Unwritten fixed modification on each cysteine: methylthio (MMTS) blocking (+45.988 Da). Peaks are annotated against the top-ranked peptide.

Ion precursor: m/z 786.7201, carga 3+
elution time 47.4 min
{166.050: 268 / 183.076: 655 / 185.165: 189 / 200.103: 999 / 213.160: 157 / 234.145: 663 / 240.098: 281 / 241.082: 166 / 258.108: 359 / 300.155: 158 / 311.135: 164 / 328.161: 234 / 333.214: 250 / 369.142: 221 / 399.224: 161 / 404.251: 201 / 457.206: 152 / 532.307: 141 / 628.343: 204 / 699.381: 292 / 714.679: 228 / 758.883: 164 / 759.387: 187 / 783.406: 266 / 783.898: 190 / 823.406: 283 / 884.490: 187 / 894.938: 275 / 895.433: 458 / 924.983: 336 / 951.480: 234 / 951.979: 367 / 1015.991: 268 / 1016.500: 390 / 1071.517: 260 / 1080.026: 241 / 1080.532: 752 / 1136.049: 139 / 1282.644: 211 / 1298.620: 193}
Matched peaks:
  183.076 b2-17
  200.103 b2
  234.145 y2
  240.098 QE-18 internal
  258.108 QE internal
  300.155 ADL internal
  311.135 b3-17
  328.161 b3
  333.214 y3
  404.251 y4
  457.206 b4
  532.307 y5
  758.883 y14(2+)
  759.387 y14(2+) 13C
  823.406 y15(2+)
  894.938 y16(2+)
  895.433 y16(2+) 13C
  951.480 y17(2+)
  951.979 y17(2+) 13C
  1015.991 y18(2+)
  1016.500 y18(2+) 13C
  1071.517 y19-17(2+)
  1080.026 y19(2+)
Proposed peptides:
#1 AQQELE[Methyl]EAEERADLAEQAVSK, 85%
#2 AQQELEE[Methyl]AEERADLAEQAVSK, 5%
Mods: methylation on E6
Error: +1.6 ppm
Explained intensity: 64%
Precursor neutral mass: 2357.138 Da
Order taken from the database: A1-Q2, A8-E16, S20-K21

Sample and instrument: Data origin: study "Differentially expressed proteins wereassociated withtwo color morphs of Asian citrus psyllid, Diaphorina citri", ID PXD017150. This sample is of Diaphorina citri origin. The digest was prepared with trypsin. For these measurements the instrument was Q Exactive.